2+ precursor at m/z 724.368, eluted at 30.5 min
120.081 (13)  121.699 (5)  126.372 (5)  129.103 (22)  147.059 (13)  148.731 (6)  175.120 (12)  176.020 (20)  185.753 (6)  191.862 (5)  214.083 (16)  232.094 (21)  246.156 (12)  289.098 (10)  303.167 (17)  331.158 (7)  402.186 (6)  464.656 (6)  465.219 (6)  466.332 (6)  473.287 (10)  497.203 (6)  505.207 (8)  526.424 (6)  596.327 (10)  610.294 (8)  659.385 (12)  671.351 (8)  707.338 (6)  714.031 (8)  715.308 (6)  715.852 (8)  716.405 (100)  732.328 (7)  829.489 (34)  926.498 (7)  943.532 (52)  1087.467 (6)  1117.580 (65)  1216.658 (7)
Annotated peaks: 175.120 y1; 246.156 y2; 473.287 y4; 659.385 y6; 716.405 y7; 829.489 y8; 943.532 y9; 1117.580 y10; 1216.658 y11; 232.094 b3; 331.158 b4; 505.207 b5; 732.328 b7; 926.498 y9-NH3; 214.083 b3-H2O; 715.308 b7-NH3; 303.167 a4; 715.852 precursor-NH3^2+; 289.098 int(C(+71.04)N)
Peptide: SSGVC(+71.04)NLGSVNLAR (confidence 90%)
PTMs: propionamide on C5
Matched intensity: 70%
Neutral mass: 1446.721 Da

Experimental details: The proteins were cleaved with trypsin. Instrument used: LTQ Orbitrap Elite. Fragmentation used: HCD.